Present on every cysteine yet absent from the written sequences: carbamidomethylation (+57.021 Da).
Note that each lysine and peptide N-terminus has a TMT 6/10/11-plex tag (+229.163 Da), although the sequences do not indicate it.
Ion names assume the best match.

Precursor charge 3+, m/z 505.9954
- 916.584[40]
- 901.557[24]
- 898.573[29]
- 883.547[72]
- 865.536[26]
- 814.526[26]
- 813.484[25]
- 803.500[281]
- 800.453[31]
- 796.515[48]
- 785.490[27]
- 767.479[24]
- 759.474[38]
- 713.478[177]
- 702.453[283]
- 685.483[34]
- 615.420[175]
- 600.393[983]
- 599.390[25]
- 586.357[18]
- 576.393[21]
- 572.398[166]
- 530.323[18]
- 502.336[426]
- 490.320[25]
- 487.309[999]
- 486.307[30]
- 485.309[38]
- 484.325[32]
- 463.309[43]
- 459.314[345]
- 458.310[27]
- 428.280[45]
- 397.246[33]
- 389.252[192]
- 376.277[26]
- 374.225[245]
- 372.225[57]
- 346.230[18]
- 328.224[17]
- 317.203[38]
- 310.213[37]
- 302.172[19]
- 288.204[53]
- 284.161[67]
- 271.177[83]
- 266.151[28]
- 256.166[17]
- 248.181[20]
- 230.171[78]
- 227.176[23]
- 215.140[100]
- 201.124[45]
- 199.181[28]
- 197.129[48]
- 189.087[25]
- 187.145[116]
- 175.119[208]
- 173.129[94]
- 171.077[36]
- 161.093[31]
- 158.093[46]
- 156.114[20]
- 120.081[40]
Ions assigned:
158.093 → y1-NH3
161.093 → internal-TS-CO
171.077 → internal-TS-H2O
173.129 → internal-SI-CO
175.119 → y1
187.145 → internal-LT-CO
189.087 → internal-TS
197.129 → internal-LT-H2O
199.181 → internal-LL-CO
201.124 → internal-SI
215.140 → internal-LT
227.176 → internal-LL
230.171 → whole tag
271.177 → y2-NH3
284.161 → internal-LTS-H2O
288.204 → y2
302.172 → internal-LTS
310.213 → internal-LLT-H2O
317.203 → b1
328.224 → internal-LLT
346.230 → a2
372.225 → y3-NH3
374.225 → b2
389.252 → y3
459.314 → a3
484.325 → y4-H2O
485.309 → y4-NH3
487.309 → b3
502.336 → y4
572.398 → a4
600.393 → b4
615.420 → y5
685.483 → a5
702.453 → y6
713.478 → b5
785.490 → y7-H2O
796.515 → b6-H2O
803.500 → y7
814.526 → b6
883.547 → b7-H2O
898.573 → y8-H2O
901.557 → b7
916.584 → y8
ID: SGLLLTSILTIR
Reliability: very strong
Close rivals: -
Mods: only the fixed ones
Formula: C66[13C]4H127N16[15N]O19
Backbone bonds with an ion: 11 of 11
From protein: Myelin-associated glycoprotein (Mag, P20917)
Location: 466-477
Organism: Mus musculus
Precursor neutral mass: 1514.964 Da
Order taken from the database: none

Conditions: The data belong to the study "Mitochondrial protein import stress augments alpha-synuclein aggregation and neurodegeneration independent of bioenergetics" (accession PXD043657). Organism: Mus musculus. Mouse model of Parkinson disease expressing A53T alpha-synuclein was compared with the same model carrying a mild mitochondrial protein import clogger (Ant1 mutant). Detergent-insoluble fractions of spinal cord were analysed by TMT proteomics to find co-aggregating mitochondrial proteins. The sample: material: spinal cord, Triton X-100 insoluble fraction; extract: 0.5% Triton X-100 insoluble fraction. Digestion protease: trypsin. Instrument: Orbitrap Fusion Lumos.